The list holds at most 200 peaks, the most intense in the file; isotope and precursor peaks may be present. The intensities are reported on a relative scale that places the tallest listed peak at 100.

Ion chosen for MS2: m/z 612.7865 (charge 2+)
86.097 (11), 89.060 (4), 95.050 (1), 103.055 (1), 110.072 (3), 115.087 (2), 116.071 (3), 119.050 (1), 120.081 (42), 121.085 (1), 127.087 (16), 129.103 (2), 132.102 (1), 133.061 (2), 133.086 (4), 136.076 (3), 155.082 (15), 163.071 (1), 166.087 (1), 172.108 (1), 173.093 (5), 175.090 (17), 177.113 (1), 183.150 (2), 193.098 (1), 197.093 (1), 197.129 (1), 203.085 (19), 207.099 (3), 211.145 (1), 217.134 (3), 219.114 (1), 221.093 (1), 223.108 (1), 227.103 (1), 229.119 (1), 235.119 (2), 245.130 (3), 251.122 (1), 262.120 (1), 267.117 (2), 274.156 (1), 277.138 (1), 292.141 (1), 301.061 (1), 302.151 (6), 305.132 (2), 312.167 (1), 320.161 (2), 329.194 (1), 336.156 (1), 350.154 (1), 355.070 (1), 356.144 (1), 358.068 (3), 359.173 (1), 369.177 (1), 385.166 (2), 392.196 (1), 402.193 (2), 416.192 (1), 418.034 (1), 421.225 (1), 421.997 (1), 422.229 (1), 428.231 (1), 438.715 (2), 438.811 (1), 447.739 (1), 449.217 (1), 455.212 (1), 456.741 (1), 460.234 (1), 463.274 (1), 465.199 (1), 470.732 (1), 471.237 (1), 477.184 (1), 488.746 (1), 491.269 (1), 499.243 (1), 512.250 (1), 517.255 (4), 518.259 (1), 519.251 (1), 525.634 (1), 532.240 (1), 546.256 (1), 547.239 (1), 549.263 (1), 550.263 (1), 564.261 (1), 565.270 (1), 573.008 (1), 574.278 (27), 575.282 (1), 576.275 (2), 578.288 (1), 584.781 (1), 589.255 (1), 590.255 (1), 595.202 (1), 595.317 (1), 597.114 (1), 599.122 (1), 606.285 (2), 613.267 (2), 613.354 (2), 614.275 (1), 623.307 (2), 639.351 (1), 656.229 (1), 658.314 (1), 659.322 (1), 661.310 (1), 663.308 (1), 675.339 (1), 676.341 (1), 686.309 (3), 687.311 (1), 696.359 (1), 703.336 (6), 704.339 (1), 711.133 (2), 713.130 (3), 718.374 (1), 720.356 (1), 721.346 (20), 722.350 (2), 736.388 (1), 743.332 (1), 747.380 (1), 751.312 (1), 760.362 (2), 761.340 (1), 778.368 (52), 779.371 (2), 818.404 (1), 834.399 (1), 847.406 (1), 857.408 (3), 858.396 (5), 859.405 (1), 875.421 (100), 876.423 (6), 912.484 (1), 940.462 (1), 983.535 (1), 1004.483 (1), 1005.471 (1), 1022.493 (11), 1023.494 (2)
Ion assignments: y9 875.42, y8 778.37, immonium F 120.08, y6 574.28, y7 721.35, b2 203.09, a2 175.09, y2-H2O 155.08, y10 1022.49, y9 iso1 876.42, int FPG 302.15, y2 173.09, y9-NH3 858.40, y5 517.26, int FP 245.13, int FP-CO 217.13, y8 iso1 779.37, int GGMR 402.19, y10 iso1 1023.49, y7 iso1 722.35, b3 350.15, y3 329.19, y4 460.23, y3-NH3 312.17, immonium F iso1 121.09, int PGFG 359.17, y10-NH3 1005.47, int GFG 262.12, y9-NH3 iso1 859.41, int PGFGG 416.19, y8-NH3 761.34, y6 iso1 575.28, int FPGF 449.22, y5 iso1 518.26
Top hit: AMFPGFGGMRPG
Confidence: confident
Modified residues: none; Chemical formula: C55H81N15O13S2; Theoretical neutral mass: 1223.5580 Da; Precursor error: +0.4 ppm; Explained intensity: 69%; Bond coverage: 9 of 11; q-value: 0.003; From protein: Ameloblastin (AMBN, Q9NP70); Taxon: Homo sapiens; Precursor neutral mass: 1223.558 Da; Stretches of unproven order: A1-M2, P11-G12

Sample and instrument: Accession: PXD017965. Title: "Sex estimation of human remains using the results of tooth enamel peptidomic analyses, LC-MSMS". Taxon: Homo sapiens. Sample conditions: material: tooth enamel (archaeological remains). A protease was not used on the sample before the peptides were measured. Instrument = Q Exactive.